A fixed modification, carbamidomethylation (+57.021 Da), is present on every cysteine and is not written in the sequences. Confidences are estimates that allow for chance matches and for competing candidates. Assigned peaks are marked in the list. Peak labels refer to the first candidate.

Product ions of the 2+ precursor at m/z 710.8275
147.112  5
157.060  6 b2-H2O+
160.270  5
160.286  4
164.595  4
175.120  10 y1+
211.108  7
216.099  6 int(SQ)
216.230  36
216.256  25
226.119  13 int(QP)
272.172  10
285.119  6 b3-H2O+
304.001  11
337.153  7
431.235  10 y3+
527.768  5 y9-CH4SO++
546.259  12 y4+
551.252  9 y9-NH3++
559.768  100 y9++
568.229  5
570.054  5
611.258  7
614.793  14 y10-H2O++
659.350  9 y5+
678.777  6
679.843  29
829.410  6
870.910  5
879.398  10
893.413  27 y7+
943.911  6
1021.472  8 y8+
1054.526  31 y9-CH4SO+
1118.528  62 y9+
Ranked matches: {"SSQPQSM[Oxidation]LDQQR": 0.99}
PTMs: oxidation on M7; Monoisotopic mass: 1419.6412 Da; Error: -0.6 ppm; Share of listed intensity explained: 63%; Cleavages seen: 7 of 11; From protein: Bromodomain-containing protein 2 (BRD4, E1BNS3); Taxon: Bos taurus; Precursor neutral mass: 1419.640 Da; Residues whose order the peaks leave open: S1-Q3, S6-M7

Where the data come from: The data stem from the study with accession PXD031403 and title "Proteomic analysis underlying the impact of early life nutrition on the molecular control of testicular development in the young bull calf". The sample material stems from Bos taurus. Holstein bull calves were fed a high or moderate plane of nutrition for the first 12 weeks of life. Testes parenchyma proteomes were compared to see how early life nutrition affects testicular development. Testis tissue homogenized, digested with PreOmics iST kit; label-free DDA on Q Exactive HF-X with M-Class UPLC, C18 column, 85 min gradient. Sample details: material: testes parenchyma. Protein cleavage by trypsin. Precursors were fragmented using HCD.